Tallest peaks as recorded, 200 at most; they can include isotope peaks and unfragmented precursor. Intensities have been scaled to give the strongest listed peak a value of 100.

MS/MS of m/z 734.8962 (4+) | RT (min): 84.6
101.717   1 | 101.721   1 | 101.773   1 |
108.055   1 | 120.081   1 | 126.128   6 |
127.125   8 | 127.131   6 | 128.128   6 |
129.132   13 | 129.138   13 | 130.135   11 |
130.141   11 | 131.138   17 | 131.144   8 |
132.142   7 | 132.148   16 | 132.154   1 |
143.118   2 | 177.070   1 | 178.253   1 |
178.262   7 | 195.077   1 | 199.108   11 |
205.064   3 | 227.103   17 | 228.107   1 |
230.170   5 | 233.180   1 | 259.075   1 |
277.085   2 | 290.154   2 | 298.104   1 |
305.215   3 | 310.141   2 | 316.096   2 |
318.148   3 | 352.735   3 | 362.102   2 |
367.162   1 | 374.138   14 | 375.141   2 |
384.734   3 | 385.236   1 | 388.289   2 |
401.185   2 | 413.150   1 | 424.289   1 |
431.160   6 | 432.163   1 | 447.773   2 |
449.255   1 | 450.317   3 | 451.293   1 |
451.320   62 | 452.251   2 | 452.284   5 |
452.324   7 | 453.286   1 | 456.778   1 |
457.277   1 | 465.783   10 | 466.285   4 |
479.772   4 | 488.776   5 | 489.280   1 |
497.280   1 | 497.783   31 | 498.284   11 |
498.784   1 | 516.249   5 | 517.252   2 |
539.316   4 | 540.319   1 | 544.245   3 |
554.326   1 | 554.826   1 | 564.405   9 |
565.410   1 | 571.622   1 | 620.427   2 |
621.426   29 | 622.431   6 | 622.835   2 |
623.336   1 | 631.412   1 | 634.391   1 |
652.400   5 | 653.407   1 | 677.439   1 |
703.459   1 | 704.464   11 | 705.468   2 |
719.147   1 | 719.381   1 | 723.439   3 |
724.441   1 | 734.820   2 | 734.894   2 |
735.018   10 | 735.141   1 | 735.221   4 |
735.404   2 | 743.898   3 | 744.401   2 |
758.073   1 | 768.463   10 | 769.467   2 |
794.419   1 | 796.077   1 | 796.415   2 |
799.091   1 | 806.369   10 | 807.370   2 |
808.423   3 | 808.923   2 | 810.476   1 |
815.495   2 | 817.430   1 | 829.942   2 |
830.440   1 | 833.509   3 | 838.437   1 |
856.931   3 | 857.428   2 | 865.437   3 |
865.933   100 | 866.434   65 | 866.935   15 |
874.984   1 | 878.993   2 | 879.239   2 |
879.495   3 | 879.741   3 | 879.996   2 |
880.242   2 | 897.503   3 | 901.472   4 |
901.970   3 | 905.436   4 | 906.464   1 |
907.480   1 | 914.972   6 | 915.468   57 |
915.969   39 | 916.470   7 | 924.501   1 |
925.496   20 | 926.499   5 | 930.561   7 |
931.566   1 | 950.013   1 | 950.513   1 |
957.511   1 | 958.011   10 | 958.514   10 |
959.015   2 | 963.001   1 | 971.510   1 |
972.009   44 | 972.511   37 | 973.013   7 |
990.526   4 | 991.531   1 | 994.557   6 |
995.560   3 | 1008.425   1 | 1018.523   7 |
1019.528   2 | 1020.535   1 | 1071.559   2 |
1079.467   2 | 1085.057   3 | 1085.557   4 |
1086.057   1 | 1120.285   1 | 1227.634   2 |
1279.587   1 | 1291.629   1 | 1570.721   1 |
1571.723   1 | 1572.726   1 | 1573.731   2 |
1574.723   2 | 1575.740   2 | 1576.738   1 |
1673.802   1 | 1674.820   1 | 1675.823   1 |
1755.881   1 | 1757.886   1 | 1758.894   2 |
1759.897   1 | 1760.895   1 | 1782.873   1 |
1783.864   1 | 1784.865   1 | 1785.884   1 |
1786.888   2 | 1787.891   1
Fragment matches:
120.081: immonium F
126.128: reporter
127.125: reporter
127.131: reporter
128.128: reporter
129.132: reporter
129.138: reporter
130.135: reporter
130.141: reporter
131.138: reporter
131.144: reporter
132.142: reporter
132.148: reporter
132.154: reporter
177.070: M(+15.99)G-CO internal
199.108: PE-CO internal
205.064: M(+15.99)G internal
227.103: PE internal
228.107: PE internal M+1
259.075: EM(+15.99)-H2O internal
277.085: EM(+15.99) internal
305.215: intact tag
318.148: M(+15.99)GI internal
352.735: y4-CH4SO++
374.138: PEM(+15.99) internal
375.141: PEM(+15.99) internal M+1
384.734: y4++
385.236: y4++ M+1
424.289: a1
431.160: PEM(+15.99)G internal
432.163: PEM(+15.99)G internal M+1
449.255: y5++
451.320: y1
452.284: b1
452.324: y1 M+1
453.286: b1 M+1
465.783: y6-CH4SO++
466.285: y6-CH4SO++ M+1
488.776: y6-H2O++
489.280: y6-H2O++ M+1
497.783: y6++
498.284: y6++ M+1
498.784: y6++ M+2
539.316: b2
540.319: b2 M+1
544.245: PEM(+15.99)GI internal
554.326: y7++
554.826: y7++ M+1
564.405: y2
565.410: y2 M+1
621.426: y3
622.431: y3 M+1
622.835: b8++
623.336: b8++ M+1
634.391: b3-H2O
652.400: b3
653.407: b3 M+1
704.464: y4-CH4SO
705.468: y4-CH4SO M+1
723.439: b4
724.441: b4 M+1
734.894: prec++++
735.141: prec++++ M+1
743.898: b10++
744.401: b10++ M+1
768.463: y4
769.467: y4 M+1
808.423: b11++
808.923: b11++ M+1
810.476: b5
833.509: y5-CH4SO
838.437: y12-NH3++
856.931: b12-H2O++
857.428: b12-H2O++ M+1
865.933: b12++
866.434: b12++ M+1
866.935: b12++ M+2
879.495: y5-H2O
897.503: y5
906.464: b13-H2O++
907.480: b6-H2O
915.468: b13++
915.969: b13++ M+1
916.470: b13++ M+2
925.496: b6
926.499: b6 M+1
930.561: y6-CH4SO
931.566: y6-CH4SO M+1
963.001: b14-H2O++
972.009: b14++
972.511: b14++ M+1
973.013: b14++ M+2
994.557: y6
995.560: y6 M+1
1085.057: b16++
1085.557: b16++ M+1
1086.057: b16++ M+2
1227.634: b8-NH3
Peptide call: (+304.21)-FSIASDYRLEEDVLPEM(+15.99)GIK(+304.21) (99%)
Mods: a TMTpro tag on the N-terminus, oxidation on M17 and a TMTpro tag on K20; Molecular formula: C119[13C]14H212N26[15N]4O41S; Theoretical neutral mass: 2935.5498 Da; Mass error: +2.0 ppm; Explained intensity: 80%; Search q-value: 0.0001; Source protein: Serine (or cysteine) peptidase inhibitor, clade A, member 3K (Serpina3k, A0A0R4J0I1); Order taken from the database: Y7-R8, L9-E10

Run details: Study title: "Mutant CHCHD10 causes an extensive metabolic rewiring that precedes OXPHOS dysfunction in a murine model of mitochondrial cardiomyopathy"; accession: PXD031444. Source species: Mus musculus. Conditions of this sample: material: heart. The peptides result from digestion with trypsin. Instrument and fragmentation method: Orbitrap Fusion Lumos, HCD.